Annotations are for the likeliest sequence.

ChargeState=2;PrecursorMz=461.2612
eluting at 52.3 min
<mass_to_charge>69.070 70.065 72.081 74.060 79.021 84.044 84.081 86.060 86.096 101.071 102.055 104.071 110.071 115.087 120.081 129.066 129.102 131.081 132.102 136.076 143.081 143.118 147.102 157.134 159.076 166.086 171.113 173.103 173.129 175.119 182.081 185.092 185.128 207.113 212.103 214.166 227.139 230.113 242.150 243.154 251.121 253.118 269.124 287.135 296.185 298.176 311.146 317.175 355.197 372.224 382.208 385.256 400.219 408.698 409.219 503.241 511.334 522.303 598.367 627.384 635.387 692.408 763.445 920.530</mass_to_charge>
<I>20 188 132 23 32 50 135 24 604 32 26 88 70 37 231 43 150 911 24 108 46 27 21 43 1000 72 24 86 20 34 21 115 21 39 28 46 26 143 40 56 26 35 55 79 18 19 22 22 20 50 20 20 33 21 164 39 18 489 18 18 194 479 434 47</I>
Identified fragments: y1 = 166.09, y2 = 253.12, y3 = 409.22, y4 = 522.30, y5 = 635.39, y6 = 692.41, y7 = 763.45, b2 = 159.08, b3 = 230.11, b4 = 287.14, b5 = 400.22, b3-H2O = 212.10, b4-H2O = 269.12, b5-H2O = 382.21, a2 = 131.08, a5 = 372.22, internal-AG-CO = 101.07, internal-AA-CO = 115.09, internal-AG = 129.07, internal-AA = 143.08, internal-GL-CO = 143.12, internal-GL = 171.11, internal-AGL = 242.15, imm L/I = 86.10, imm F = 120.08
Top hit: SAAGLIRSF
Estimated confidence: almost certain
Also possible: none close
Modified residues: none
Calculated mass: 920.5080 Da
Share of listed intensity explained: 73%
Bond coverage: 7 of 8
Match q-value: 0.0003
Source protein: Dipeptidyl peptidase 3 (DPP3, Q9NY33)
Position in protein: 692-700
Measured neutral mass: 920.508 Da
Order not fixed by the main ion series: S1-A2

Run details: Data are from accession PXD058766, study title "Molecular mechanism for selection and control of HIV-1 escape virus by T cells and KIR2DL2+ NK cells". Species in the dataset: Homo sapiens and Human immunodeficiency virus 1. HLA class I-peptide complexes immunoprecipitated with W6/32 from infected cells, acid-eluted, RP-HPLC pre-fractionated into odd/even pools; nanoLC C18 60 min gradient, Q Exactive HF-X DDA, HCD. Recorded for this sample: strain: CD4.221-C*12:02; material: B lymphoblastoid cells; treatment: HIV-1 NL4-3 PolV472A infection; genotype: virus Pol V472A mutant; time: 3 days post infection; extract: HLA class I peptides (W6/32 immunoprecipitation); fraction: even fraction pool. The spectra come from peptides that were not subjected to protease digestion.